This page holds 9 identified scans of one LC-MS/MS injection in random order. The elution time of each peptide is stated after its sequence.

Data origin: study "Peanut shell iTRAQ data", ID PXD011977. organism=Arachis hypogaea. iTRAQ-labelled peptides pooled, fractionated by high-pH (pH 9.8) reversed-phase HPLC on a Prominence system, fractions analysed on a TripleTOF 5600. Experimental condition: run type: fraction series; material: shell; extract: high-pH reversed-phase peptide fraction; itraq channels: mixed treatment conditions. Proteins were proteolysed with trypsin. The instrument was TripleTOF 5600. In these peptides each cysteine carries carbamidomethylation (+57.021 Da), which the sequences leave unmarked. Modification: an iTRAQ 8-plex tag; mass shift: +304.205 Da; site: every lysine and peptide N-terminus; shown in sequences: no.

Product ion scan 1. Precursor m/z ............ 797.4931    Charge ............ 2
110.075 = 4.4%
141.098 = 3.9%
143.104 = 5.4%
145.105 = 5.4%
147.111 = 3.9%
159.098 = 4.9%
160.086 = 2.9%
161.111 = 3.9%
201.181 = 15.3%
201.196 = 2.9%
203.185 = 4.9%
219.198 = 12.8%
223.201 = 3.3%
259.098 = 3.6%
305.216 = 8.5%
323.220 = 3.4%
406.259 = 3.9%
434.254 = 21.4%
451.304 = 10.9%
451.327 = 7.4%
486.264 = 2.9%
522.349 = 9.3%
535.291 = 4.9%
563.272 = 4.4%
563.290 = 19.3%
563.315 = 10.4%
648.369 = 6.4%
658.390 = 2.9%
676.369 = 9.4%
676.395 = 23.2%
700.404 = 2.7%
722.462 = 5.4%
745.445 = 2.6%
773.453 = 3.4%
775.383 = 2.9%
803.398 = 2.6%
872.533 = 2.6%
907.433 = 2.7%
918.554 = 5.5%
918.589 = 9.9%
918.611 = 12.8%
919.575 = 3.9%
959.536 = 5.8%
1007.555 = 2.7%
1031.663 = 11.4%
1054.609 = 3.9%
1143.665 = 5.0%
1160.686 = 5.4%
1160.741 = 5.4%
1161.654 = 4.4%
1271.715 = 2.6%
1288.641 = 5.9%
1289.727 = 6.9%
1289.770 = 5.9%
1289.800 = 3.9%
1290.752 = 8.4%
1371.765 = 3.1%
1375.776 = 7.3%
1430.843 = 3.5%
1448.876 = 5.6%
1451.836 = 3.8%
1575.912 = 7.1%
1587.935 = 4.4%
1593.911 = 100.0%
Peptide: EELPVSLAK
Match confidence: 99%
Annotated peaks:
406.259	a(1)
434.254	b(1)
451.327	y(1)
522.349	y(2)
563.290	b(2)
676.369	b(3)
722.462	y(4)
918.589	y(6)
959.536	b(6)
1031.663	y(7)
1054.609	b(7)-18
1143.665	b(8)
1160.741	y(8)
Retention time: 19.9 min

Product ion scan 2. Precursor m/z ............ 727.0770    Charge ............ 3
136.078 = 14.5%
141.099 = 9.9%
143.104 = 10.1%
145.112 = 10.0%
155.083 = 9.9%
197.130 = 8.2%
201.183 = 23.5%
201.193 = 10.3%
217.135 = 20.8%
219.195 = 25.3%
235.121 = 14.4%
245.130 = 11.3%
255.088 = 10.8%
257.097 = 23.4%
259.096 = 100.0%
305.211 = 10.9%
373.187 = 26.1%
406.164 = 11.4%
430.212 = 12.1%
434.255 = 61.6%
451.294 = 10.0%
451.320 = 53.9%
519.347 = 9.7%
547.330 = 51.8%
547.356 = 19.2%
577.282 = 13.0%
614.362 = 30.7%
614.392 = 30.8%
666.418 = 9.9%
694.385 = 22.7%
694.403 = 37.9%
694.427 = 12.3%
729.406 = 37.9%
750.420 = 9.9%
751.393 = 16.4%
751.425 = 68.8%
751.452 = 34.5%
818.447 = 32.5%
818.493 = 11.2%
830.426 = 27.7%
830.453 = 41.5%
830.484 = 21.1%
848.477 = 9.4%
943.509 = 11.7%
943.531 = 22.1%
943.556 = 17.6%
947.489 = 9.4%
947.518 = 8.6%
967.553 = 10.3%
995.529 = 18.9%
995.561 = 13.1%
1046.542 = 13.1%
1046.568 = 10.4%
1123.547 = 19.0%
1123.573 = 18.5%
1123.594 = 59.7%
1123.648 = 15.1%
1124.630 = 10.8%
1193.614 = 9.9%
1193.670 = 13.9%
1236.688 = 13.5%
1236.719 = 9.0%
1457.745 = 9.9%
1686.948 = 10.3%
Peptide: EIFGPFQIITDYK
Match confidence: 99%
Annotated peaks:
136.078	immonium Y
155.083	internal GP
217.135	internal PF-28
245.130	internal PF
305.211	whole tag
373.187	internal PFQ
434.255	b(1)
451.320	y(1)
519.347	a(2)
547.330	b(2)
614.392	y(2)
666.418	a(3)
694.403	b(3)
729.406	y(3)
751.425	b(4)
830.453	y(4)
830.484	b(5)-18
848.477	b(5)
943.531	y(5)
967.553	a(6)
995.561	b(6)
1123.594	b(7)
1236.688	b(8)
Retention time: 53.3 min

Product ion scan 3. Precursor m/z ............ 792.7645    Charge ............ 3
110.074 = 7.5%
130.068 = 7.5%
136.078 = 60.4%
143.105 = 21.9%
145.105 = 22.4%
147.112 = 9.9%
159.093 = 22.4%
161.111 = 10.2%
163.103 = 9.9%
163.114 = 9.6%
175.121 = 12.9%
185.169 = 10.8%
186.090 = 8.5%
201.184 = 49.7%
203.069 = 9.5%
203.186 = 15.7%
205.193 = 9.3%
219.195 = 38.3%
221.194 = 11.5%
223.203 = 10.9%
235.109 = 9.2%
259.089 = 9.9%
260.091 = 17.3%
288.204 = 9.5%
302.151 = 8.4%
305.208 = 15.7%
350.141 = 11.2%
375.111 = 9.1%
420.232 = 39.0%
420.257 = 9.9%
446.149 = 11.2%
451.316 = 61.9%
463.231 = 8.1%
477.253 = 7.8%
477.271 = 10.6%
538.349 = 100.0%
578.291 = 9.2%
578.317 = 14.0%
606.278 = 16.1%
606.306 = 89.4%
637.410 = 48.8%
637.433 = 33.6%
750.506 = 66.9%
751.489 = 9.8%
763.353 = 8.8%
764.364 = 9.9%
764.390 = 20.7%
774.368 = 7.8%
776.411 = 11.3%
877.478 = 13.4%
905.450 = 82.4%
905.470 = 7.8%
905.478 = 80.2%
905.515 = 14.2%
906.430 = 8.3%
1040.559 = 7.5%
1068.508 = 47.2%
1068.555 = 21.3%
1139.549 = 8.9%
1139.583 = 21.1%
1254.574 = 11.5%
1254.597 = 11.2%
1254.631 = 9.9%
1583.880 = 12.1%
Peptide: DGEWLYADSDGIIVSK
Match confidence: 99%
Annotated peaks:
136.078	immonium Y
159.093	immonium W
235.109	internal YA
420.232	b(1)
451.316	y(1)
463.231	internal WLY
477.253	b(2)
538.349	y(2)
578.317	a(3)
606.306	b(3)
637.410	y(3)
750.506	y(4)
774.368	b(4)-18
877.478	y(13)-17^2
905.470	b(5)
1139.583	b(7)
1254.597	b(8)
Retention time: 33.6 min

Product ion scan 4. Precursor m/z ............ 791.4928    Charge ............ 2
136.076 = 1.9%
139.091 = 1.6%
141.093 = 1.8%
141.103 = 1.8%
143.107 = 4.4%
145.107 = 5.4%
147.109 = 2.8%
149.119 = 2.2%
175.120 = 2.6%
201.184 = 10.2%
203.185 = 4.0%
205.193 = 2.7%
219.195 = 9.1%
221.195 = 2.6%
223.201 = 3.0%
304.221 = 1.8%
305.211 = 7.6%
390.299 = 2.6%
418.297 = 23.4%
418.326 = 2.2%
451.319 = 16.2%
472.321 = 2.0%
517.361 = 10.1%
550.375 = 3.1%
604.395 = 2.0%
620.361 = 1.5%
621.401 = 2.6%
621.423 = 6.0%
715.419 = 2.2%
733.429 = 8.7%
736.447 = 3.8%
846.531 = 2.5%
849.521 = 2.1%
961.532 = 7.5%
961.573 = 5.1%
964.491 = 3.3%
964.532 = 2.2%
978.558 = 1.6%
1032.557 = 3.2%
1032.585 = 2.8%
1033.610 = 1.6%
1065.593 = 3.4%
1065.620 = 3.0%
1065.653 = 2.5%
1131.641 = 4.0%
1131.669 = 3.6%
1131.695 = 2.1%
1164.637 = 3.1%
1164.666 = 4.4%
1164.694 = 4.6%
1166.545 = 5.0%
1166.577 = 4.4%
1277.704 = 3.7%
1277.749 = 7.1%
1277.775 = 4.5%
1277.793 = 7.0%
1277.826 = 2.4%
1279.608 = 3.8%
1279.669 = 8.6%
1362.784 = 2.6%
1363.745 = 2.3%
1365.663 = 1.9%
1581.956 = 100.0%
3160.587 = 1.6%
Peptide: LVSEIDAVK
Match confidence: 99%
Annotated peaks:
305.211	whole tag
390.299	a(1)
418.297	b(1)
451.319	y(1)
517.361	b(2)
604.395	b(3)
621.423	y(3)
715.419	b(4)-18
733.429	b(4)
736.447	y(4)
846.531	b(5)
849.521	y(5)
961.532	b(6)
978.558	y(6)
1032.585	b(7)
1065.620	y(7)
1131.669	b(8)
1164.666	y(8)
1581.956	precursor
Retention time: 29.2 min

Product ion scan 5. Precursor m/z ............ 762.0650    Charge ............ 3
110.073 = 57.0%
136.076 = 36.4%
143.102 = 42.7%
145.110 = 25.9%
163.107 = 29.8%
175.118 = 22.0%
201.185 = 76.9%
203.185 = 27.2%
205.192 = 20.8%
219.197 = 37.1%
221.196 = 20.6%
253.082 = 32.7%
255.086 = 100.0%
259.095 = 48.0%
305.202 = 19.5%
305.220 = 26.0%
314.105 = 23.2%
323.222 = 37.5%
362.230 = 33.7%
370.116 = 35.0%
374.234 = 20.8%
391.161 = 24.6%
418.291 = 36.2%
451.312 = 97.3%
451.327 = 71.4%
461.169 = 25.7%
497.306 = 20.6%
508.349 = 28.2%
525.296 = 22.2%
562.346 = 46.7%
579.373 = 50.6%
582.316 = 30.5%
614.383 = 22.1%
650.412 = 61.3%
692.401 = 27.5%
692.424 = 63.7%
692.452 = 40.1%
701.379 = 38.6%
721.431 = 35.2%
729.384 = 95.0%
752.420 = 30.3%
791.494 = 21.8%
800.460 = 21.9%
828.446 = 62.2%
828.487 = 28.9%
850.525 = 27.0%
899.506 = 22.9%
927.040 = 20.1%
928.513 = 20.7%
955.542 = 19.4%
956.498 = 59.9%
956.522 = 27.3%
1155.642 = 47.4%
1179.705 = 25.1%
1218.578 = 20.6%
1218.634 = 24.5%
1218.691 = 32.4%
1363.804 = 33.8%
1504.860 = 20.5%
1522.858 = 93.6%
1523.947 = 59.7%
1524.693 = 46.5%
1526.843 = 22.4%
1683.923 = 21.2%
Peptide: GYGFVQFDSEEAAQK
Match confidence: 99%
Annotated peaks:
136.076	immonium Y
362.230	b(1)
391.161	internal QFD
451.312	y(1)
497.306	a(2)
525.296	b(2)
562.346	y(2)-17
579.373	y(2)
582.316	b(3)
650.412	y(3)
729.384	b(4)
800.460	a(5)
828.446	b(5)
928.513	a(6)
956.522	b(6)
1218.634	b(8)
Retention time: 25.4 min

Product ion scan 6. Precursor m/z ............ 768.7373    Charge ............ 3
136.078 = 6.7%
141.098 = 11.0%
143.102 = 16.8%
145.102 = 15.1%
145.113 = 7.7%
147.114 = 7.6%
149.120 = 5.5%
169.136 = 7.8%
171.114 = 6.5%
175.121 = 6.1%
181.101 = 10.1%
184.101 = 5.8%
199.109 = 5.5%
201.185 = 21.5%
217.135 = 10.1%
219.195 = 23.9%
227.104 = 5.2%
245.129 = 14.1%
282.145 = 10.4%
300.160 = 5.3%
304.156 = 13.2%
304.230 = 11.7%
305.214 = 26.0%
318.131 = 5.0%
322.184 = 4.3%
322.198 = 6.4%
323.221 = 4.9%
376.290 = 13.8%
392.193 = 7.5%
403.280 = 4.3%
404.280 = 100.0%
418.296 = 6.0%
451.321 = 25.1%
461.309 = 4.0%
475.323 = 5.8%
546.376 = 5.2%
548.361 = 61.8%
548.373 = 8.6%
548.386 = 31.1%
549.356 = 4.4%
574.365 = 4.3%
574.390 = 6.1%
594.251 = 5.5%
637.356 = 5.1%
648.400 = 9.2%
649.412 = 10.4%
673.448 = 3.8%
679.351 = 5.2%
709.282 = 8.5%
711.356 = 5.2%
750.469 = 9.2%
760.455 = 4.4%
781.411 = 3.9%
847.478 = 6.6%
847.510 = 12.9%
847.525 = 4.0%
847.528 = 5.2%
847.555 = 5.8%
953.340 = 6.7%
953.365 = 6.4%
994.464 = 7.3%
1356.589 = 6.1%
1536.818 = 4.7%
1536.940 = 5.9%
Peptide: VPFFSDDEDTPTTPK
Match confidence: 99%
Annotated peaks:
305.214	whole tag
376.290	a(1)
404.280	b(1)
451.321	y(1)
548.373	y(2)
648.400	b(3)
649.412	y(3)
709.282	internal PFFSDD
750.469	y(4)
847.525	y(5)
Retention time: 29.2 min

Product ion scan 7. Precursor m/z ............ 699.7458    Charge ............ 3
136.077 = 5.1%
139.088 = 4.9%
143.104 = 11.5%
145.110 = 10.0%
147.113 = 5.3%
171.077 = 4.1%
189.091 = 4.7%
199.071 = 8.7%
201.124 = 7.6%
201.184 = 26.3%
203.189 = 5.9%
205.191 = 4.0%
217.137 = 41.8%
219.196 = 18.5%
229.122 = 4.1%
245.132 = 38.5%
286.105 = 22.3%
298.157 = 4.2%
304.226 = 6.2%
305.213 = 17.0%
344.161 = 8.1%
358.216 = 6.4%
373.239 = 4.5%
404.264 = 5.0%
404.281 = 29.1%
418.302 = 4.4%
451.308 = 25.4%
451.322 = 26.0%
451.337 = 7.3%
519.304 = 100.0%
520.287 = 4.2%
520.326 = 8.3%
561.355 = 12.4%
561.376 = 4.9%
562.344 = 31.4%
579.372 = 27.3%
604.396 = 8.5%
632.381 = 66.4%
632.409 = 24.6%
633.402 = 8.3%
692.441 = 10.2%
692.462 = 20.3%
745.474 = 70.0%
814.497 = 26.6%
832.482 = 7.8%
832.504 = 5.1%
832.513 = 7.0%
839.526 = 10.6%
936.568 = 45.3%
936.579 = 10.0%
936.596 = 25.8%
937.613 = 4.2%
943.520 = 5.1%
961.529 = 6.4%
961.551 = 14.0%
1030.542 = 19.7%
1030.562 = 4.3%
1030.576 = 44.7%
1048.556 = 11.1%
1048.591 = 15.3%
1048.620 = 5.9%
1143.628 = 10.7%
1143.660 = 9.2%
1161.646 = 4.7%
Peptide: VDILSESLPFIQK
Match confidence: 99%
Annotated peaks:
201.124	internal LS
305.213	whole tag
404.281	b(1)
451.322	y(1)
519.304	b(2)
562.344	y(2)-17
579.372	y(2)
604.396	a(3)
632.381	b(3)
692.462	y(3)
745.474	b(4)
814.497	b(5)-18
832.504	b(5)
839.526	y(4)
936.579	y(5)
961.551	b(6)
1030.576	b(7)-18
1048.591	b(7)
1143.660	b(8)-18
1161.646	b(8)
Retention time: 51.2 min

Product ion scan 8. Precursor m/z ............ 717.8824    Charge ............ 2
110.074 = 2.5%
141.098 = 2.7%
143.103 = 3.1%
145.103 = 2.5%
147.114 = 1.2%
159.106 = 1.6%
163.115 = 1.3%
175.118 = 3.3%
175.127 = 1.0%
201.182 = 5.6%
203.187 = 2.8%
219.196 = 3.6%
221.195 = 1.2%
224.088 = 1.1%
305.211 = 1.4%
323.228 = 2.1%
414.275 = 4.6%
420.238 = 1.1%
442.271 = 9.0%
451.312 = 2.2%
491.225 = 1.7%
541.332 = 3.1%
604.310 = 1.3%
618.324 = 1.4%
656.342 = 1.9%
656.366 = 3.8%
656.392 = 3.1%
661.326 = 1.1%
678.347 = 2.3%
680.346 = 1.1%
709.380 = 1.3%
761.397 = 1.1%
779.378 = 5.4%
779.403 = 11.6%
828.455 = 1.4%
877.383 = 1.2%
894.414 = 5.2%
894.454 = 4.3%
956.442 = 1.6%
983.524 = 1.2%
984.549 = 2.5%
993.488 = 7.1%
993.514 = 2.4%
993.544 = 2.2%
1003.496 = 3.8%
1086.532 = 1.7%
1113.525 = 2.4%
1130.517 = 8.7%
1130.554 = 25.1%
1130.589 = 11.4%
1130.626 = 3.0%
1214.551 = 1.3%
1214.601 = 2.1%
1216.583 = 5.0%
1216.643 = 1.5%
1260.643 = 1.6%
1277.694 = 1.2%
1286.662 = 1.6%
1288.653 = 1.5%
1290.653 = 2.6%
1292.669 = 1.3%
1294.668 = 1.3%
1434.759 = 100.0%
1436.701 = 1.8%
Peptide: HVDTGLGFER
Match confidence: 99%
Annotated peaks:
175.118	y(1)
305.211	whole tag
414.275	a(1)
442.271	b(1)
491.225	y(4)-17
541.332	b(2)
604.310	y(5)-17
656.366	b(3)
661.326	y(6)-17
678.347	y(6)
709.380	precursor-17^2
761.397	y(7)-18
779.403	y(7)
877.383	y(8)-17
894.414	y(8)
984.549	b(7)
993.488	y(9)
1260.643	b(9)
1434.759	precursor
Retention time: 11.1 min

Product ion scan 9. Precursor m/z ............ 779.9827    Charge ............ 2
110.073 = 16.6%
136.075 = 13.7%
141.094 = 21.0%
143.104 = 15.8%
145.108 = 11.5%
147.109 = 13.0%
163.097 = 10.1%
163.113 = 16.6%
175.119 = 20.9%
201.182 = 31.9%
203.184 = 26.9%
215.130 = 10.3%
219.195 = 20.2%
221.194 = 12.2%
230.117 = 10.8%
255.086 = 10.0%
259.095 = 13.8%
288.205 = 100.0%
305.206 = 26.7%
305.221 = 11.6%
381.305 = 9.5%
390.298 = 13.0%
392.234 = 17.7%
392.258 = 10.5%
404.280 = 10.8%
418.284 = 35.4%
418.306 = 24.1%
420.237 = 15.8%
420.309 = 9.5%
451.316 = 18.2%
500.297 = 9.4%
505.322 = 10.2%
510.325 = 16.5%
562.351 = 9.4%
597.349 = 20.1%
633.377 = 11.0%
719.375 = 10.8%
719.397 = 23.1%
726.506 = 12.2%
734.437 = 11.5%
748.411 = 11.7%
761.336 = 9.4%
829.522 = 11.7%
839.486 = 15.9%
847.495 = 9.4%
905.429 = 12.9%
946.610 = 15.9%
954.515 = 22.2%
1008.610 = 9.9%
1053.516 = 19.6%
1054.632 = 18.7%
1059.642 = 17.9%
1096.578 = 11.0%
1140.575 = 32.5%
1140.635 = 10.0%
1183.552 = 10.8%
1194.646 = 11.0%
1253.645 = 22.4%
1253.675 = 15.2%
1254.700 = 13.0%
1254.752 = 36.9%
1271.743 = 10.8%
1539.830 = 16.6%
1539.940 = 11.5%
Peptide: SLGATLVIPDIR
Match confidence: 99%
Annotated peaks:
175.119	y(1)
288.205	y(2)
505.322	b(2)
562.351	b(3)
633.377	b(4)
734.437	b(5)
829.522	b(6)-18
1054.632	y(10)
1271.743	b(10)
Retention time: 33.8 min